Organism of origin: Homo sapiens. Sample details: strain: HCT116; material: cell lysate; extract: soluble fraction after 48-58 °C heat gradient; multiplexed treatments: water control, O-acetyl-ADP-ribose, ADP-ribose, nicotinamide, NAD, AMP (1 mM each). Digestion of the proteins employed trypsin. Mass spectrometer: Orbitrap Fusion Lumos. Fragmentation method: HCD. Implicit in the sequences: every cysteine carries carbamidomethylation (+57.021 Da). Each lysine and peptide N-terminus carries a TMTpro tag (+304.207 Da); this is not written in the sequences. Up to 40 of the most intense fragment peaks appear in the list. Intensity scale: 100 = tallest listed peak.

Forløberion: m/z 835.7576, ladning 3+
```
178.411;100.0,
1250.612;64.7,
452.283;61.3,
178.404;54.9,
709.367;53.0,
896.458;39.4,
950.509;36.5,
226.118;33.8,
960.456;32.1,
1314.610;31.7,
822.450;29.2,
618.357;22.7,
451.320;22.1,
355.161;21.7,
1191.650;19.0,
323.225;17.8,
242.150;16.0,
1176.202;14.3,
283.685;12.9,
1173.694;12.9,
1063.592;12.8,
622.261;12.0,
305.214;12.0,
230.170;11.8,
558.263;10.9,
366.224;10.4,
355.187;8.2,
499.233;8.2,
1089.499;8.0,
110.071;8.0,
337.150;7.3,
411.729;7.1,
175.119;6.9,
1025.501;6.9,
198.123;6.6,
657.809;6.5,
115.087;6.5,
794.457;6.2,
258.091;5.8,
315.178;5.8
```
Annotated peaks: {"y1": 175.119, "y6": 622.261, "y9": 960.456, "y10": 1089.499, "y12": 1314.610, "y12²⁺": 657.809, "b1": 452.283, "b3": 709.367, "b4": 822.450, "b5": 950.509, "b6": 1063.592, "b7": 1191.650, "y3-CH4SO": 315.178, "y6-CH4SO": 558.263, "y9-CH4SO": 896.458, "y10-CH4SO": 1025.501, "y12-CH4SO": 1250.612, "a4": 794.457, "internal PQE-H2O": 337.150, "internal PQE": 355.161, "internal PCLQ": 499.233, "tag ion": 305.214}
Proposed peptide: FPCLQLQPQEPQIGGEGM(+15.99)R
ID confidence: high, 99%
Intensity explained: 57%
Backbone bonds with an ion: 10 of 18
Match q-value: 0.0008
Source protein: tRNA (cytosine(72)-C(5))-methyltransferase NSUN6 (NSUN6, Q8TEA1)
Location: 391-409
Protein's organism: Homo sapiens
Order taken from the database: P2-C3, P8-Q9, P11-I13, G14-M18